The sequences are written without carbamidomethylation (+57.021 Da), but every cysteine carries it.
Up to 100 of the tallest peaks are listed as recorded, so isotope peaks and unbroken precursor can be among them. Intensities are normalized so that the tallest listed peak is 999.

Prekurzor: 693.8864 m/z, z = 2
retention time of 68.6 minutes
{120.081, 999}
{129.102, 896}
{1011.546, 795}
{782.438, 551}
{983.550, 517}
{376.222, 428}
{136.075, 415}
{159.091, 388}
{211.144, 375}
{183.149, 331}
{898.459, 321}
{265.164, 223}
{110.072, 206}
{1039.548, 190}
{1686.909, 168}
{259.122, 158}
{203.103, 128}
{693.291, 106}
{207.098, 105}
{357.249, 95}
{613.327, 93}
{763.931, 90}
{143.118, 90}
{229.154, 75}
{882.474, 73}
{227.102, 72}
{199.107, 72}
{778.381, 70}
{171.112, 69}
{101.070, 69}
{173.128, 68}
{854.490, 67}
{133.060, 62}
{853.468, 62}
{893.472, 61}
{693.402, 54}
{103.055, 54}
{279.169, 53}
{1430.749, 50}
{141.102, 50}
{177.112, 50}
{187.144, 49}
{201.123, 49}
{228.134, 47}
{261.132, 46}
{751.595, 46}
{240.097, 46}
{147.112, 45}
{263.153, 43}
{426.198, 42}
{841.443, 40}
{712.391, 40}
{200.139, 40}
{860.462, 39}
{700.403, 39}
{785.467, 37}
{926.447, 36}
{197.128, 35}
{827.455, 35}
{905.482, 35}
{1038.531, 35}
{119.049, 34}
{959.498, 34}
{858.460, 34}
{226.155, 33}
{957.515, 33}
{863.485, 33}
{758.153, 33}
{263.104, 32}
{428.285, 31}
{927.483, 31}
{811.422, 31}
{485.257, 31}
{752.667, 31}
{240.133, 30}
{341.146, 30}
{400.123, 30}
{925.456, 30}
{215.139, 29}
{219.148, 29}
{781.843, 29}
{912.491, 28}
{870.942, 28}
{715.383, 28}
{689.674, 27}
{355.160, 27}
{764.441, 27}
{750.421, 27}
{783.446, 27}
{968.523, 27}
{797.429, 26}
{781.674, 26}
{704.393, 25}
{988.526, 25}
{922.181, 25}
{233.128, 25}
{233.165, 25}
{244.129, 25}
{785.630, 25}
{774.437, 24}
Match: RELVDVEGIPLF [99%]
Modifications: none | Molecular formula: C64H103N15O19 | Calculated monoisotopic mass: 1385.7555 Da | Mass error: +2.0 ppm | Matched intensity: 31% | Backbone bonds with an ion: 7 of 11 | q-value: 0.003 | From protein: Sulfotransferase 1 family member D1 (Sult1d1, Q3UZZ6) | Protein positions: 10-21 | Species: Mus musculus | Observed mass: 1385.758 Da | Cleavage: one end was not made by the enzyme | Order not fixed by the main ion series: R1-L3, V4-D5, L11-F12
Interpreted peaks: 279.169 (y2), 376.222 (y3), 774.437 (y7), 988.526 (y9), 613.327 (b5), 712.391 (b6), 841.443 (b7), 898.459 (b8), 1011.546 (b9), 983.550 (a9), 120.081 (imm F)

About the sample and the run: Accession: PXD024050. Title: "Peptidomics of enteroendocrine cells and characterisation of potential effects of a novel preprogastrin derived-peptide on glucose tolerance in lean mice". Species: Mus musculus. Protease: trypsin. Acquired on Q Exactive.